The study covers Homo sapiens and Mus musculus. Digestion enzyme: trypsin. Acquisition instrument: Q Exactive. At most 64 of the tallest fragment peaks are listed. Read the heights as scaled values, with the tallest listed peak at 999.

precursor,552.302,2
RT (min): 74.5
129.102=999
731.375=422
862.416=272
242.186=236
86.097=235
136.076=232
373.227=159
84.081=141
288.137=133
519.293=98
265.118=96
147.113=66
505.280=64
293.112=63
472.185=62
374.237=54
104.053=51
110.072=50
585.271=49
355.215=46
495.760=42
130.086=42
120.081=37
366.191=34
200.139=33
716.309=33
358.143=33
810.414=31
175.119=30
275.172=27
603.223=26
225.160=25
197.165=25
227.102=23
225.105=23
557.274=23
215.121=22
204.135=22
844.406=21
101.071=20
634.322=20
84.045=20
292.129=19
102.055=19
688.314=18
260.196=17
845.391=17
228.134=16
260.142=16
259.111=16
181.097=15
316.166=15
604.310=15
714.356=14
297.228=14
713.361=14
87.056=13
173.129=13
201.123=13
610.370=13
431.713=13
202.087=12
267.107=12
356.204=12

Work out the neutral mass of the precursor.
(m/z − 1.00728) × 2 = 1102.589 Da.

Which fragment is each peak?
147.113 = y1 +K; 260.196 = y2 +I; 374.237 = y3 +N; 505.280 = y4 +M; 634.322 = y5 +E; 731.375 = y6 +P; 366.191 = y6++; 862.416 = y7 +M; 431.713 = y7++; 495.760 = y8++ +K; 242.186 = b2 +LK; 373.227 = b3 +M; 844.406 = b7; 129.102 = y1-H2O; 130.086 = y1-NH3; 713.361 = y6-H2O; 714.356 = y6-NH3; 845.391 = y7-NH3; 225.160 = b2-NH3; 355.215 = b3-H2O; 356.204 = b3-NH3; 200.139 = internal-NI-CO; 227.102 = internal-PE; 228.134 = internal-NI; 260.142 = internal-KM; 358.143 = internal-MPE; 472.185 = internal-PEMN; 585.271 = internal-PEMNI; 84.045 = imm(E-H2O); 84.081 = imm(K-NH3); 86.097 = imm(L/I); 87.056 = imm(N); 102.055 = imm(E); 104.053 = imm(M)

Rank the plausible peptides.
LKMPEMNIK
Match probability: 99%

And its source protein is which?
Neuroblast differentiation-associated protein AHNAK (AHNAK, Q09666, Homo sapiens), residues 2567 to 2575 (other genes whose proteins hold it: 1).

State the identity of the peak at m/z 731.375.
m/z 731.375 is labelled y6, which refers to the last 6 residues (PEMNIK), charge 1+.